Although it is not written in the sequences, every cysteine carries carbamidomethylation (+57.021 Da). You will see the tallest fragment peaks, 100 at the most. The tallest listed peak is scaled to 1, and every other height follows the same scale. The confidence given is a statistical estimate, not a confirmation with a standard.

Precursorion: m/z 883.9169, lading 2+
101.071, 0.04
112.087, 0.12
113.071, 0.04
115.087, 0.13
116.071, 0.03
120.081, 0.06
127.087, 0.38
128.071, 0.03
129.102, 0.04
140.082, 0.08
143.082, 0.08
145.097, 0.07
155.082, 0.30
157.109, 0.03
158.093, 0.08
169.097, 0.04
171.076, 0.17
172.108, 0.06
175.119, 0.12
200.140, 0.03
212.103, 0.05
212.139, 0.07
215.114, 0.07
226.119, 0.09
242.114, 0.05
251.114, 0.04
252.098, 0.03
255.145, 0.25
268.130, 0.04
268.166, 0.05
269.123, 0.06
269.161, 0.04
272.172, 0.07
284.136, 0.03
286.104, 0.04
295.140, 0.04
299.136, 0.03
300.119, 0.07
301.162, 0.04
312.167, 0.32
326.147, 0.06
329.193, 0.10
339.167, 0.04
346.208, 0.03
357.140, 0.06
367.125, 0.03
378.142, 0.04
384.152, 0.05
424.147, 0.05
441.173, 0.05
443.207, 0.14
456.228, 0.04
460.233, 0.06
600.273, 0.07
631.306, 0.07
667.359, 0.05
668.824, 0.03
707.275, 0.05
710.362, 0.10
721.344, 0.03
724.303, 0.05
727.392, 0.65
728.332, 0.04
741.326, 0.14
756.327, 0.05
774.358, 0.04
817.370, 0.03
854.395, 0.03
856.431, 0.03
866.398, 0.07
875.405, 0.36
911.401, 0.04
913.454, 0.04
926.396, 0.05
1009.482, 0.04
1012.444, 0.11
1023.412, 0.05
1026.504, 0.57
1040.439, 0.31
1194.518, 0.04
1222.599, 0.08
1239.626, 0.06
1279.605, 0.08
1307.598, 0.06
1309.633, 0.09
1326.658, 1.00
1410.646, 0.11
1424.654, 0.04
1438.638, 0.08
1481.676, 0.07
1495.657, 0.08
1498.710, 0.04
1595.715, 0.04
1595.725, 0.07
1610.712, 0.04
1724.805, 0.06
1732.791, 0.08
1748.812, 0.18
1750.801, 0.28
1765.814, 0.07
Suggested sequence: GPNGDSGRP[Oxidation]GEPGLMGPR
P(correct): 0.99
PTMs: oxidation on P9
Molecular formula: C71H115N25O26S
Theoretical neutral mass: 1765.8166 Da
Source protein: Collagen type I alpha 2 chain (COL1A2, F6RTI8)
Residues: 431-448
Protein's organism: Equus caballus
Marked peaks: 175.119 = y1, 272.172 = y2, 329.193 = y3, 460.233 = y4, 727.392 = y7, 856.431 = y8, 913.454 = y9, 1026.504 = y10, 1239.626 = y12, 1326.658 = y13, 721.344 = y14++, 1498.710 = y15, 155.082 = b2, 269.123 = b3, 326.147 = b4, 441.173 = b5, 741.326 = b8, 911.401 = b10, 1040.439 = b11, 1194.518 = b13, 1307.598 = b14, 1438.638 = b15, 1495.657 = b16, 157.109 = y1-H2O, 158.093 = y1-NH3, 255.145 = y2-NH3, 312.167 = y3-NH3, 443.207 = y4-NH3, 710.362 = y7-NH3, 1009.482 = y10-NH3, 1222.599 = y12-NH3, 1309.633 = y13-NH3, 1424.654 = y14-NH3, 1481.676 = y15-NH3, 1595.725 = y16-NH3, 251.114 = b3-H2O, 252.098 = b3-NH3, 424.147 = b5-NH3, 724.303 = b8-NH3, 1023.412 = b11-NH3, 127.087 = a2, 1012.444 = a11, 1279.605 = a14, 1410.646 = a15, 875.405 = precursor-NH3++, 143.082 = int. P[Oxidation]G-CO, 171.076 = int. P[Oxidation]G, 212.103 = int. PN, 268.166 = int. PGL, 300.119 = int. P[Oxidation]GE, 301.162 = int. SGR, 384.152 = int. PNGD, 456.228 = int. PGLMG, 112.087 = immonium R-NH3

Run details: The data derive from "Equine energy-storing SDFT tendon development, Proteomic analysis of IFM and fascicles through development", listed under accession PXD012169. The sample under study is from Equus caballus. Experimental condition: material: superficial digital flexor tendon fascicles. The proteins had been digested by trypsin. Spectrometer: Q Exactive.